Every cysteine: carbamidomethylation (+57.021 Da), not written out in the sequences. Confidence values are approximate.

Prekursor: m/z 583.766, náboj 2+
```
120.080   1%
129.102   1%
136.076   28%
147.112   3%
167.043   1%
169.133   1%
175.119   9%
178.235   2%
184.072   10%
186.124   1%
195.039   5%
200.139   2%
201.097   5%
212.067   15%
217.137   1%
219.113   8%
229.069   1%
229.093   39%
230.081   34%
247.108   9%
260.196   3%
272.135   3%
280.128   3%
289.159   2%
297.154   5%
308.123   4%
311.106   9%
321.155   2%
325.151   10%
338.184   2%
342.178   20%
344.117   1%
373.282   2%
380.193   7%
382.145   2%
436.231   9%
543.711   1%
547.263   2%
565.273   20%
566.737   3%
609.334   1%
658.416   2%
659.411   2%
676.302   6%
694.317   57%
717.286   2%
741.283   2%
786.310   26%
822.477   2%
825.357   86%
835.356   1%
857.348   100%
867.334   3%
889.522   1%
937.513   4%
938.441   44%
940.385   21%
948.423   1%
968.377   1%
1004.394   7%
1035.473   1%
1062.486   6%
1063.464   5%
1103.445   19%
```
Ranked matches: {"NNLMEEFNR": "99%"}
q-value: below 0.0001
Measured neutral mass: 1165.517 Da
Order not shown by the fragments: none
Interpreted peaks: 175.119 y1 | 289.159 y2 | 436.231 y3 | 565.273 y4 | 694.317 y5 | 825.357 y6 | 938.441 y7 | 229.093 b2 | 342.178 b3 | 272.135 y2-17 | 547.263 y4-18 | 676.302 y5-18 | 212.067 b2-17 | 325.151 b3-17 | 201.097 a2 | 120.080 immonium F

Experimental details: Species in the dataset: Spodoptera frugiperda and Trichoplusia ni. The peptides result from digestion with trypsin. Peaks come from MaxQuant's processed lists, in which most multiply charged fragments are given as 1+.